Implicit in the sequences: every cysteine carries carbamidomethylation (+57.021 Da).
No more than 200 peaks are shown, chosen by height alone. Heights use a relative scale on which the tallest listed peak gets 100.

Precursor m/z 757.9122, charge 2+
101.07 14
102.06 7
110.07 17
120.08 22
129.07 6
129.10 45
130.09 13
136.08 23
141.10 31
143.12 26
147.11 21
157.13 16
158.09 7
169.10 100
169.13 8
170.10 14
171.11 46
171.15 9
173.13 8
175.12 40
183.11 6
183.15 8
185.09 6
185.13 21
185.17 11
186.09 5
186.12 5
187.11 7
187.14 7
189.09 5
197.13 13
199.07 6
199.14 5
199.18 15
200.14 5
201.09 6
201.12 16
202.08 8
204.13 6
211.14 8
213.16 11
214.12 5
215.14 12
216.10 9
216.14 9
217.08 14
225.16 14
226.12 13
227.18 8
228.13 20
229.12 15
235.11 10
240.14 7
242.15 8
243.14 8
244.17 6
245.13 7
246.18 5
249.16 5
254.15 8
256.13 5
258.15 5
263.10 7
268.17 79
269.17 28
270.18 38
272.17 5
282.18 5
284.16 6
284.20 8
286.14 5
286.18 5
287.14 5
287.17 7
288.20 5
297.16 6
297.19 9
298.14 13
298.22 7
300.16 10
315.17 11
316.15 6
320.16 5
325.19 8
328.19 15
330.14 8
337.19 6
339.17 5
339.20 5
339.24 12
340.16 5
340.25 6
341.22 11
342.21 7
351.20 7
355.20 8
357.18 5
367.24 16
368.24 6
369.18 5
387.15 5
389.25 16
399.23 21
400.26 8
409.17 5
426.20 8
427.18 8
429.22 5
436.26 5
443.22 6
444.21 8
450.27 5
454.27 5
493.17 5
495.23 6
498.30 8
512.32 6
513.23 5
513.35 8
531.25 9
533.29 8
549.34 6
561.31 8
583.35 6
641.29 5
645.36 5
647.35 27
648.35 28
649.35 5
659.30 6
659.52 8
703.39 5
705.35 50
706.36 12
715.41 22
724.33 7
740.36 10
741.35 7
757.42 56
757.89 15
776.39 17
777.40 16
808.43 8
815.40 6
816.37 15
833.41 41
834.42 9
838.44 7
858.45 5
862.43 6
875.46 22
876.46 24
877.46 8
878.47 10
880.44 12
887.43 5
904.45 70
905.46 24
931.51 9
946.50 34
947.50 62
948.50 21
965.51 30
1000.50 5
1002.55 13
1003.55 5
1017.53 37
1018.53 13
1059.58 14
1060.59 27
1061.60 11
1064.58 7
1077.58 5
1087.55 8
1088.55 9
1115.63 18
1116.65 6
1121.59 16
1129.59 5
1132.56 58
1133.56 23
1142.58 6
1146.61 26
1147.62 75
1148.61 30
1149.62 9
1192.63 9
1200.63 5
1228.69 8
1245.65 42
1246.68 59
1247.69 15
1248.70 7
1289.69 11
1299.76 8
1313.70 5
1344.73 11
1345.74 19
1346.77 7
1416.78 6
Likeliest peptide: VAVLDLAQGSGDLTR (0.99)
Theoretical neutral mass: 1513.8100 Da; Error: -0.1 ppm; Share of listed intensity explained: 24%; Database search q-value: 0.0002; Protein match: Methyl-accepting chemotaxis protein (VC_A0268, Q9KMQ2); Location: 322-336; Organism: Vibrio cholerae; Observed mass: 1513.810 Da; Stretches of unproven order: V1-A2, G9-S10, G11-D12, L13-T14
Identified fragments: 101.07: immonium Q, 143.12: a(2), 158.09: y(1)-NH3, 171.11: b(2), 175.12: y(1), 202.08: internal-GSG, 270.18: b(3), 284.20: internal-AVL, 300.16: internal-DLA, 328.19: internal-VLD, 330.14: internal-QGSG, 389.25: y(3), 444.21: y(9)-NH3^2, 498.30: b(5), 561.31: y(5), 705.35: y(7), 706.36: y(7) 13C, 815.40: y(8)-H2O, 833.41: y(8), 834.42: y(8) 13C, 887.43: y(9)-NH3, 904.45: y(9), 905.46: y(9) 13C, 1000.50: y(10)-NH3, 1017.53: y(10), 1018.53: y(10) 13C, 1132.56: y(11), 1133.56: y(11) 13C, 1245.65: y(12), 1344.73: y(13)

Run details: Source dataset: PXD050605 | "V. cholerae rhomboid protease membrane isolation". The sample was sourced from Vibrio cholerae O1 biovar El Tor str. N16961. Recorded for this sample: strain: N16961; material: membrane fraction; fraction: gel band 10. Cleavage enzyme: trypsin. The instrument was Orbitrap Fusion Lumos.